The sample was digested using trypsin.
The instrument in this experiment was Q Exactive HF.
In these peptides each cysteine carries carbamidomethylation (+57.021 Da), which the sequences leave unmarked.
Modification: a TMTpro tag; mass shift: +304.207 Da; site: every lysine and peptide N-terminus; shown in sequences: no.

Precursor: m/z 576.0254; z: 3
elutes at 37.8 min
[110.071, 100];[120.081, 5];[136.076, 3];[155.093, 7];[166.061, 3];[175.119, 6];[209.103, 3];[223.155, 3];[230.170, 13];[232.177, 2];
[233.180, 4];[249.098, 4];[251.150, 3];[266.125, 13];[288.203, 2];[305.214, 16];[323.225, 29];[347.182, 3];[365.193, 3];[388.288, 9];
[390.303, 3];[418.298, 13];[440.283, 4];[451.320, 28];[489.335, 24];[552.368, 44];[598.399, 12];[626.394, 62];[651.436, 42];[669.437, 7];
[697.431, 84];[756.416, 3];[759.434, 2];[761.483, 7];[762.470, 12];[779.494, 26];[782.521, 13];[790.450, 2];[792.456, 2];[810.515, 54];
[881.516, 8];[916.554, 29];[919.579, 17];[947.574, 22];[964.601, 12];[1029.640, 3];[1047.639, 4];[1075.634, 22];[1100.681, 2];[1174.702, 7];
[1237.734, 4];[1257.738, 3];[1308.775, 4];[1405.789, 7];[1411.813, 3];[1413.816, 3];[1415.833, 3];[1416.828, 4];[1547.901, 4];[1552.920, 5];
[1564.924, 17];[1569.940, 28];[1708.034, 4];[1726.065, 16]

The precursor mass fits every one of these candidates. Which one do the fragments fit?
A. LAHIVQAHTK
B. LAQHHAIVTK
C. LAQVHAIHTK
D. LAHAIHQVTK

The answer is D.

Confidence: 0.99
Ion assignments:
| m/z | ion |
|---|---|
| 451.320 | y1 |
| 552.368 | y2 |
| 651.436 | y3 |
| 779.494 | y4 |
| 916.554 | y5 |
| 1029.640 | y6 |
| 1100.681 | y7 |
| 1237.734 | y8 |
| 1308.775 | y9 |
| 418.298 | b1 |
| 489.335 | b2 |
| 626.394 | b3 |
| 697.431 | b4 |
| 810.515 | b5 |
| 947.574 | b6 |
| 1075.634 | b7 |
| 1174.702 | b8 |
| 761.483 | y4-H2O |
| 762.470 | y4-NH3 |
| 1257.738 | b9-H2O |
| 390.303 | a1 |
| 598.399 | a3 |
| 669.437 | a4 |
| 782.521 | a5 |
| 919.579 | a6 |
| 1047.639 | a7 |
| 1726.065 | precursor |
| 209.103 | int(AH) |
| 223.155 | int(IH-CO) |
| 251.150 | int(IH) |
| 266.125 | int(HQ) |
| 365.193 | int(HQV) |
| 110.071 | Imm-H |
| 305.214 | cleaved tag |